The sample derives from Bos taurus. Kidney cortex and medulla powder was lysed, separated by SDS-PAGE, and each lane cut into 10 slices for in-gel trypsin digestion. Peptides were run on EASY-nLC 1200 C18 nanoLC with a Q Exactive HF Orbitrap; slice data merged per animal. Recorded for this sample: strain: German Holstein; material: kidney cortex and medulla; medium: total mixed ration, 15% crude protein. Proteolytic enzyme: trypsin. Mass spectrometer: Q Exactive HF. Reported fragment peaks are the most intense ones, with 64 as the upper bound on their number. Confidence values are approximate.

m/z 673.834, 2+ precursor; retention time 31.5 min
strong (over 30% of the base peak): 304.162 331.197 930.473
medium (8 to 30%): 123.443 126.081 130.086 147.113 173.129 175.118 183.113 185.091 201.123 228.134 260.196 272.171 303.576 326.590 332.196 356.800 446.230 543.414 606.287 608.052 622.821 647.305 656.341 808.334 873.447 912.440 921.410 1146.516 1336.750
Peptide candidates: {"VTTDGPNEC[Propionamide]VLK": 0.90}
Chemical formula: C56H95N15O21S
Monoisotopic mass: 1345.6548 Da
Matched intensity: 27%
Bonds covered: 5 of 11
Protein match: Hydroxylysine kinase (HYKK, A5PJU6)
What each peak is:
y_1: 147.113
y_2: 260.196
y_7: 873.447
y_8: 930.473
b_2: 201.123
y_1-NH3: 130.086
b_2-H2O: 183.113
a_2: 173.129